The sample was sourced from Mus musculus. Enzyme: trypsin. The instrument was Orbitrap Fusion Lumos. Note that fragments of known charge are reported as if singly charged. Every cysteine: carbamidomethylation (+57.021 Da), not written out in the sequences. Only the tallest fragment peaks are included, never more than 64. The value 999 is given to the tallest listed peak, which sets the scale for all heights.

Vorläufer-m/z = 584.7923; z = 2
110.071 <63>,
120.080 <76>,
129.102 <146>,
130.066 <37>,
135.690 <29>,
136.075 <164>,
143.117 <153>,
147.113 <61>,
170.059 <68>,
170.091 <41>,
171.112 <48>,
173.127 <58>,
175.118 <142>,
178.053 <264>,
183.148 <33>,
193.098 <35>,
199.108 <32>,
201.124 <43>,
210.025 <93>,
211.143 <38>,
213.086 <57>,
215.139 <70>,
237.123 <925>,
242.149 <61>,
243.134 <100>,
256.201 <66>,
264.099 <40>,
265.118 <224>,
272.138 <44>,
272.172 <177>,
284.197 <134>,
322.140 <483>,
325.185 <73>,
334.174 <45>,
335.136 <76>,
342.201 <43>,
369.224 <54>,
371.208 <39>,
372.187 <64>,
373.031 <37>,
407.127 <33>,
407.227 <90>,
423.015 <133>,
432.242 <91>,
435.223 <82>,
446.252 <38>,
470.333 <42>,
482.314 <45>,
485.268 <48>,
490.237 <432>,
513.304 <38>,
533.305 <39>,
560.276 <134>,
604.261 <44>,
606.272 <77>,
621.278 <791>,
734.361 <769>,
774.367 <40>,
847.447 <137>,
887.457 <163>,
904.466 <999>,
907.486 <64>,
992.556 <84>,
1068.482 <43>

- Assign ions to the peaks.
  904.47 -> y9+, 237.12 -> a2+, 621.28 -> y6+, 734.36 -> y7+, 322.14 -> b3+, 490.24 -> y5+, 265.12 -> b2+, 136.08 -> imm. Y, 143.12 -> int GL-CO, 175.12 -> y1+, 847.45 -> y8+, 284.20 -> int GLI, 407.23 -> a4+, 435.22 -> b4+, 171.11 -> int GL, 334.17 -> int YGL, 272.14 -> y2-NH3+

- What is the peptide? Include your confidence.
  TYGLIMGGSNR (high, 99%)

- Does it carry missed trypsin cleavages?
  None.

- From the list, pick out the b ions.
  b2, b3 and b4.